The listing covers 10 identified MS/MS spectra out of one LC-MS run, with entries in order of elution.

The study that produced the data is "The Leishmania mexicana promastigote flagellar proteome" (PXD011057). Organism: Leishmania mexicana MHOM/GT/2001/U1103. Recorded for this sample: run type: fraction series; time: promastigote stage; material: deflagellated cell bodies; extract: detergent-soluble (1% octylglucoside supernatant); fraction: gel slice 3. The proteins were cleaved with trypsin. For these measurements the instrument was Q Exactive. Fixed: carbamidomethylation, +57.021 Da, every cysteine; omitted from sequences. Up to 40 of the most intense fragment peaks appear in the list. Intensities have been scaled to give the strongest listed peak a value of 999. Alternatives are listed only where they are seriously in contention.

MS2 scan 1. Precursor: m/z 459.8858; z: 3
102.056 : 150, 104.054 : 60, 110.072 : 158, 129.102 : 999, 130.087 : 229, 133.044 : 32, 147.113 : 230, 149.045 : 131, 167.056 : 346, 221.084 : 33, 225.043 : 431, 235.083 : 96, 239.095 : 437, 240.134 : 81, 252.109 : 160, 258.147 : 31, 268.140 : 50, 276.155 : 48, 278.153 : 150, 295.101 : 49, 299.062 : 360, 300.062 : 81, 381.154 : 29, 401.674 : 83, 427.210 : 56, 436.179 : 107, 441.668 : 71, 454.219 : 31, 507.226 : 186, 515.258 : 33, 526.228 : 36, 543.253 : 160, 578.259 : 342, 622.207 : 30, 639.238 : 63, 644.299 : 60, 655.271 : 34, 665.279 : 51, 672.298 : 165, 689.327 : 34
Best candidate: QREEEKAACEK
How sure: 0.99
Theoretical neutral mass: 1376.6354 Da
Precursor error: +0.1 ppm
Backbone bonds with an ion: 7 of 10
Protein: Heat shock protein 83-1 (LMXM_32_0312, E9B3L2)
Marked peaks: y1-H2O at 129.102, y5 at 578.259, y1 at 147.113, y1-NH3 at 130.087, y4 at 507.226, b5 at 672.298, b4 at 543.253, imm E at 102.056, y3 at 436.179, a5 at 644.299, b7-H2O++ at 427.210, b2-NH3 at 268.140, y2 at 276.155, b4-NH3 at 526.228, b5-NH3 at 655.271, y6-NH3 at 689.327, a4 at 515.258, imm C(cam) at 133.044, precursor-NH3+++ at 454.219, y2-H2O at 258.147

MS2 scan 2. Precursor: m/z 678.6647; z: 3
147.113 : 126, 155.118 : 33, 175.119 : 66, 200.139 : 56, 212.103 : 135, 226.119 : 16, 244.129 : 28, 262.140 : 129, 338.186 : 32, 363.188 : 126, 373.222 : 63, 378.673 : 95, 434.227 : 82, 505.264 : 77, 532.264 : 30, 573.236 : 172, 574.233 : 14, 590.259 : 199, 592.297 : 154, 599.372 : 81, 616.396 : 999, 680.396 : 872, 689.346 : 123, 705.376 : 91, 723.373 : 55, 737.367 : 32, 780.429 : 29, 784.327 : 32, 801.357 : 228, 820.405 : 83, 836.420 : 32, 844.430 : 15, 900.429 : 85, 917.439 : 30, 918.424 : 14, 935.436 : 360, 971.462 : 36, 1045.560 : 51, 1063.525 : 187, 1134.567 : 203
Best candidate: KAM(ox)ENPNVAKDDLSAATDK
How sure: 0.99
Theoretical neutral mass: 2032.9735 Da
Precursor error: -0.6 ppm
Backbone bonds with an ion: 14 of 18
Marked peaks: y9 at 935.436, b7 at 801.357, y11 at 1134.567, b5 at 590.259, y10 at 1063.525, b5-NH3 at 573.236, y6 at 592.297, int NP at 212.103, y2 at 262.140, y3 at 363.188, y1 at 147.113, y7 at 705.376, b8 at 900.429, y8 at 820.405, y4 at 434.227, y5 at 505.264, b2 at 200.139, b9 at 971.462, b7-NH3 at 784.327, b16++ at 836.420, y9-H2O at 917.439, y10++ at 532.264, y2-H2O at 244.129

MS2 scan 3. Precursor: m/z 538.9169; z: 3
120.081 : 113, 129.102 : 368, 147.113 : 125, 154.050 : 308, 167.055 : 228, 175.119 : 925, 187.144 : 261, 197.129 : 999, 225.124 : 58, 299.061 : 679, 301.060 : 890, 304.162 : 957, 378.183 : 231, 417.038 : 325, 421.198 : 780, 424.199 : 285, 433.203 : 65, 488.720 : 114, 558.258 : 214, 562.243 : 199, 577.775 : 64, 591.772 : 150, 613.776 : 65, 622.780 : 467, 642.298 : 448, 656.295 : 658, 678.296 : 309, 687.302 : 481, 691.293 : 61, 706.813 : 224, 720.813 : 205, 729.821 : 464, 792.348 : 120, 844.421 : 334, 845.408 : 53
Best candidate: (pyro)-QLEEREREEEER
How sure: 0.99
Theoretical neutral mass: 1613.7281 Da
Precursor error: +0.5 ppm
Backbone bonds with an ion: 9 of 11
Protein: Uncharacterized protein (LMXM_23_0640, E9AW79)
Marked peaks: a2 at 197.129, y2 at 304.162, y1 at 175.119, y9+++ at 421.198, b10++ at 656.295, y10-NH3++ at 687.302, y9-NH3++ at 622.780, y6++ at 424.199, y8-NH3++ at 558.258, b11++ at 720.813, y4 at 562.243, b9++ at 591.772, y7++ at 488.720, y3 at 433.203, y5 at 691.293, b2 at 225.124

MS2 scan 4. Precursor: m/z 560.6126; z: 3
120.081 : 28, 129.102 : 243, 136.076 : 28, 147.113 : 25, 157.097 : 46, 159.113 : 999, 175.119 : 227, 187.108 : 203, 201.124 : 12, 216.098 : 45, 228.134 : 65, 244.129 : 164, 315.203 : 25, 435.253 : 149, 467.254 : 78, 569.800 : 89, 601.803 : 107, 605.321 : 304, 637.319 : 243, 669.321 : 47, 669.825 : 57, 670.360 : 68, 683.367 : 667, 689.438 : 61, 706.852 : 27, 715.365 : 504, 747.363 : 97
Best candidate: SVGVAAM(ox)DM(ox)VNEIRR
How sure: 0.90
Theoretical neutral mass: 1678.8131 Da
Precursor error: +1.7 ppm
Backbone bonds with an ion: 5 of 14
Protein: H(+)-exporting diphosphatase (LMXM_30_1220, E9B1S0)
Marked peaks: a2 at 159.113, y13-CH4SO++ at 715.365, y11-CH4SO++ at 637.319, int VG-CO at 129.102, y1 at 175.119, b2 at 187.108, b3 at 244.129, y7-CH4SO++ at 435.253, y13++ at 747.363, y7++ at 467.254, y5-NH3 at 670.360, int GVA at 228.134, y11++ 13C at 669.825, y11++ at 669.321, int VG at 157.097

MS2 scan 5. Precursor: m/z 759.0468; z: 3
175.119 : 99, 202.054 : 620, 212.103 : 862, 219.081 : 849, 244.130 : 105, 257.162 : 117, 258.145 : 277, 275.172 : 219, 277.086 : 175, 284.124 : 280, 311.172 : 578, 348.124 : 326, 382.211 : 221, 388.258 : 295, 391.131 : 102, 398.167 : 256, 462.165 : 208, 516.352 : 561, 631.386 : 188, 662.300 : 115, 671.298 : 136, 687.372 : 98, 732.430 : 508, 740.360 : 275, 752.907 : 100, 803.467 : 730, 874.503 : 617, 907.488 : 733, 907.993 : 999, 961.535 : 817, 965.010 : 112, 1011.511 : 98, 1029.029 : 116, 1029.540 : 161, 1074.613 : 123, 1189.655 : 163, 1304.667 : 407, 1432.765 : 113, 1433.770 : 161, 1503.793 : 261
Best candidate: AM(ox)ENPNVAKDDLSAATDKLQK
How sure: 0.99
Theoretical neutral mass: 2274.1162 Da
Precursor error: +1.1 ppm
Backbone bonds with an ion: 16 of 20
Marked peaks: y17++ 13C at 907.993, int NP at 212.103, b2 at 219.081, y9 at 961.535, y17++ at 907.488, y7 at 803.467, y8 at 874.503, int PNV at 311.172, y4 at 516.352, y6 at 732.430, y12 at 1304.667, b3 at 348.124, y3 at 388.258, b3-CH4SO at 284.124, y2-NH3 at 258.145, y14 at 1503.793, b4-CH4SO at 398.167, int PNVA at 382.211, y2 at 275.172, b4 at 462.165, y5 at 631.386, int M(ox)E at 277.086, y11 at 1189.655, y13 13C at 1433.770, y10 at 1074.613, y2-H2O at 257.162, y19++ at 1029.029, y13 at 1432.765, int KD at 244.130, int M(ox)EN at 391.131

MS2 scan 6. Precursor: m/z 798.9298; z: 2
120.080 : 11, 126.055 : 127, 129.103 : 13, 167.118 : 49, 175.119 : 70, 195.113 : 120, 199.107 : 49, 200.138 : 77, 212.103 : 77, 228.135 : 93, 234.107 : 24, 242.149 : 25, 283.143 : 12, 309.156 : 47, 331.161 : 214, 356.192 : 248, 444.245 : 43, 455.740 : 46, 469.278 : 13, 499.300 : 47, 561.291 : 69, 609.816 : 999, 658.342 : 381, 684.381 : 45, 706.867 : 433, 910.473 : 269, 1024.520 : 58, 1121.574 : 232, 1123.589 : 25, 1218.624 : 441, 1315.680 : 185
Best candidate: IAPPPPNPEANPLNR
How sure: 0.99
Theoretical neutral mass: 1595.8420 Da
Precursor error: +1.9 ppm
Backbone bonds with an ion: 9 of 14
Protein: Uncharacterized protein (LMXM_36_5100, E9ATU4)
Marked peaks: y11++ at 609.816, y11 at 1218.624, y13++ at 706.867, y12++ at 658.342, y8 at 910.473, y10 at 1121.574, y12 at 1315.680, int PP at 195.113, int LN at 228.135, int LN-CO at 200.138, int PN at 212.103, y1 at 175.119, y10++ at 561.291, y9 at 1024.520, b2-H2O at 167.118, y4 at 499.300, int PPN at 309.156, y8++ at 455.740, y6 at 684.381, int ANP at 283.143

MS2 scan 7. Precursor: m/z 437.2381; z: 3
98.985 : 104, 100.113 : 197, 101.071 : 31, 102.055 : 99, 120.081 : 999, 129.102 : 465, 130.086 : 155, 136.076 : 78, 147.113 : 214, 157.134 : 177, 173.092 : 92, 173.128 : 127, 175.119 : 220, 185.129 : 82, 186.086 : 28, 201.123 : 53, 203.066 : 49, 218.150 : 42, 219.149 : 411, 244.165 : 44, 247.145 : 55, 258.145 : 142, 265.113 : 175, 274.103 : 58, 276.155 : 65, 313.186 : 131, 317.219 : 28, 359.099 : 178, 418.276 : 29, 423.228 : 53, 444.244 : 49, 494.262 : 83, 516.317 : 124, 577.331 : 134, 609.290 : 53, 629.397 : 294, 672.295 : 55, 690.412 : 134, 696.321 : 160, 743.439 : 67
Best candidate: VKLSSVSDAFEK
How sure: 0.99
Theoretical neutral mass: 1308.6925 Da
Precursor error: -0.0 ppm
Backbone bonds with an ion: 6 of 11
Marked peaks: imm F at 120.081, y1-H2O at 129.102, y1 at 147.113, y6 at 696.321, y1-NH3 at 130.086, y2-H2O at 258.145, imm E at 102.055, y4 at 494.262, y2 at 276.155, int SDA at 274.103, y3 at 423.228, y5 at 609.290, b9++ at 444.244

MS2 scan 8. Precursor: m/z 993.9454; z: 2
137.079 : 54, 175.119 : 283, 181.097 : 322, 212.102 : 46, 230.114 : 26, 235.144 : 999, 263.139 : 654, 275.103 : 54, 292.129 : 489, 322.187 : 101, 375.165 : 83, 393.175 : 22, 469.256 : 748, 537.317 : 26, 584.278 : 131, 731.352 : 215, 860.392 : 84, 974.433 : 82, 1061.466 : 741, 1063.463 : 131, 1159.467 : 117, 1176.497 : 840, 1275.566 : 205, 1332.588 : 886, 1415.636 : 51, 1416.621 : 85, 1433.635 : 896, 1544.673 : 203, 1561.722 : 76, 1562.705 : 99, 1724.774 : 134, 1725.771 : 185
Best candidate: YVYQTGVDSNEFDFFR
How sure: 0.99
Theoretical neutral mass: 1985.8796 Da
Precursor error: -1.7 ppm
Backbone bonds with an ion: 13 of 15
Protein: NAD-specific glutamate dehydrogenase (LMXM_15_1010, E9AQA0)
Marked peaks: a2 at 235.144, y12 at 1433.635, y11 at 1332.588, y9 at 1176.497, y3 at 469.256, y8 at 1061.466, b2 at 263.139, int YQ at 292.129, y1 at 175.119, y5 at 731.352, y10 at 1275.566, y13-NH3 at 1544.673, y4 at 584.278, y9-NH3 at 1159.467, y2 at 322.187, y6 at 860.392, int YQT-H2O at 375.165, y7 at 974.433, y12-H2O at 1415.636, int QT-H2O at 212.102, int QT at 230.114, int YQT at 393.175

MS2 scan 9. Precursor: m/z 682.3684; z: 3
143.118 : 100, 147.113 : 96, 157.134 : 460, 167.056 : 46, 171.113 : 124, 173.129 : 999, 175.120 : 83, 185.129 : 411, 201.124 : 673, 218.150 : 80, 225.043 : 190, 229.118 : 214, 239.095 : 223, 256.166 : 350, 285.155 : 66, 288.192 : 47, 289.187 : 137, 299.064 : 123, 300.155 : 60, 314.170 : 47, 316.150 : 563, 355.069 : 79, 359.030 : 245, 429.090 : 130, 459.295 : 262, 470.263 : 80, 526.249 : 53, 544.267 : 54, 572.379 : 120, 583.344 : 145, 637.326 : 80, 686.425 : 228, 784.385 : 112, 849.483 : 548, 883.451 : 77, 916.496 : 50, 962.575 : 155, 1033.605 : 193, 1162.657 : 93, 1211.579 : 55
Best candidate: ALAVEADNVEAIYNLGLAAK
How sure: 0.99
Theoretical neutral mass: 2044.0841 Da
Precursor error: -0.3 ppm
Backbone bonds with an ion: 13 of 19
Protein: Intraflagellar transport protein IFT88 (LMXM_27_1130, E9AZ16)
Marked peaks: y2-NH3 at 201.124, y8 at 849.483, a2 at 157.134, b2 at 185.129, b3 at 256.166, y5 at 459.295, y7 at 686.425, int VE at 229.118, y10 at 1033.605, y9 at 962.575, y3 at 289.187, int AV at 171.113, y6 at 572.379, b8 at 784.385, int AV-CO at 143.118, y1 at 147.113, y11 at 1162.657, y2 at 218.150, b9 at 883.451, int NLG at 285.155, int AVE at 300.155, int EAI at 314.170

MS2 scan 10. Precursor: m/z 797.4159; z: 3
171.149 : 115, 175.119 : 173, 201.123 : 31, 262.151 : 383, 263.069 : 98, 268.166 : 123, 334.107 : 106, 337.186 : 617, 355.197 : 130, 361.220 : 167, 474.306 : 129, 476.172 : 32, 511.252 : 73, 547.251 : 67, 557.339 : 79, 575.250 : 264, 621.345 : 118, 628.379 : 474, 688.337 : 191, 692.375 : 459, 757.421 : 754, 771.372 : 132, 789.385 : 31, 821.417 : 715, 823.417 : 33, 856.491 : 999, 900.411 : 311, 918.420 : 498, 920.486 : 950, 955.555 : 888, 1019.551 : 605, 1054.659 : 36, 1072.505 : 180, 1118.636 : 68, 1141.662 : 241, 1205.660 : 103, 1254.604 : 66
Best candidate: AAADM(ox)VLTEPGLSVVVEAM(ox)LVSR
How sure: 0.99
Theoretical neutral mass: 2389.2233 Da
Precursor error: +1.1 ppm
Backbone bonds with an ion: 17 of 22
Protein: Plasma membrane ATPase (LMXM_18_1520, E9ART6)
Marked peaks: y8-CH4SO at 856.491, y8 at 920.486, y9-CH4SO at 955.555, y7-CH4SO at 757.421, y7 at 821.417, y9 at 1019.551, b9 at 918.420, y6-CH4SO at 628.379, y6 at 692.375, y2 at 262.151, b9-H2O at 900.411, b6 at 575.250, y11-CH4SO at 1141.662, b7 at 688.337, b11 at 1072.505, y1 at 175.119, y3 at 361.220, b8-H2O at 771.372, int PGLS at 355.197, y4 at 474.306, int PGL at 268.166, y5 at 621.345, int ADM(ox) at 334.107, y11 at 1205.660, int DM(ox) at 263.069, y5-CH4SO at 557.339, b6-CH4SO at 511.252, y10 at 1118.636, b13-H2O at 1254.604, b5 at 476.172, b8 at 789.385, int LS at 201.123